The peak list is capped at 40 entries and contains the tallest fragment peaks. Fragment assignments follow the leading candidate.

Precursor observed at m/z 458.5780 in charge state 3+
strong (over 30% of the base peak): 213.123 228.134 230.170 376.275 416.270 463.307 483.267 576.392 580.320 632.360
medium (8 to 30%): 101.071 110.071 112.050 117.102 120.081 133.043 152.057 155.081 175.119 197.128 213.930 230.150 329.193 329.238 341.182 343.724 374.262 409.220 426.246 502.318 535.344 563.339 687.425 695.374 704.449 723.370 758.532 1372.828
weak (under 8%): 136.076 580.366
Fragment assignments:
mz,ion
175.119,y(1)
329.193,y(3)
426.246,y(4)
483.267,y(5)
580.320,y(6)
329.238,b(1)
416.270,b(2)
563.339,b(3)
723.370,b(4)
409.220,y(4)-NH3
535.344,a(3)
695.374,a(4)
120.081,imm(F)
133.043,imm(C(cam))
230.170,intact tag
Candidates:
* (tmt)-VSFC(cam)APGPPGR (near certain)
Modified residues: a TMT 6/10/11-plex tag on the N-terminus and carbamidomethylation on C4; Formula: C58[13C]4H97N16[15N]O16S; Precursor error: -0.2 ppm; Bond coverage: 9 of 10; Protein match: Ribonucleoprotein PTB-binding 1 (RAVER1, Q8IY67)

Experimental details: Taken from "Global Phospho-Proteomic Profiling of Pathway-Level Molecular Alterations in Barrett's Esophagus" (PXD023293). Species of origin: Homo sapiens. Conditions of this sample: material: esophageal biopsy; multiplexed: Barrett's esophagus, paired adjacent normal and non-Barrett's control biopsies. The protease here was trypsin. The measurements were made on Q Exactive HF-X. These are deconvoluted peaks, so an ion of higher charge, the precursor included, can appear at its 1+ m/z.